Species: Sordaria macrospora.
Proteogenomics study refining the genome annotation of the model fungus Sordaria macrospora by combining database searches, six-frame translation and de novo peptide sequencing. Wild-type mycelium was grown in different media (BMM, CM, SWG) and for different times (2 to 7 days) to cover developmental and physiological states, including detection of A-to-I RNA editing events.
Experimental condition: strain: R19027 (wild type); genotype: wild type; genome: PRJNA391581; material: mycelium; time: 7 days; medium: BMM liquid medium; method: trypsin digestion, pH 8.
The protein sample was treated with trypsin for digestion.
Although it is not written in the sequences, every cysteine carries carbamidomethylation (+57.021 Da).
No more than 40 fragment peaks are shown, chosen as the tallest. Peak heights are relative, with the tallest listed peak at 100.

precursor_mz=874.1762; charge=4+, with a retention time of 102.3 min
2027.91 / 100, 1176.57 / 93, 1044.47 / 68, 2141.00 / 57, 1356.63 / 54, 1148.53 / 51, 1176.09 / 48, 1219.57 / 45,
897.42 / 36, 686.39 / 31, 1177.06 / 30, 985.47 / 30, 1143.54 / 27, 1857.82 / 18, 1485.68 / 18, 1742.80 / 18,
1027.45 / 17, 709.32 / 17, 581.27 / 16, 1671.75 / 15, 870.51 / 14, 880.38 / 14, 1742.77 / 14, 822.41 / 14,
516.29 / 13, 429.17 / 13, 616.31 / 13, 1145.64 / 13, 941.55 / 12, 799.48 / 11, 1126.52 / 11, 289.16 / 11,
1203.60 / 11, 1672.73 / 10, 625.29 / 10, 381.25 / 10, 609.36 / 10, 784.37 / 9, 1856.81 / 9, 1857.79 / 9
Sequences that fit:
1. ANQDPVTGNFVPLLGIDAWEHAYYLQYENR (0.99)
Modified residues: none
Calculated monoisotopic mass: 3492.6739 Da
Share of listed intensity explained: 64%
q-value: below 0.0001
Measured neutral mass: 3492.676 Da
Identified fragments: 289.16 is y2, 581.27 is y4, 709.32 is y5, 822.41 is y6, 985.47 is y7, 1148.53 is y8, 1219.57 is y9, 1356.63 is y10, 1485.68 is y11, 1671.75 is y12, 1742.80 is y13, 1857.82 is y14, 2027.91 is y16, 2141.00 is y17, 429.17 is b4, 625.29 is b6, 1044.47 is b10, 1143.54 is b11, 880.38 is b9-NH3, 1027.45 is b10-NH3, 1126.52 is b11-NH3, 381.25 is int PLLG, 609.36 is int PLLGID, 616.31 is int PVTGNF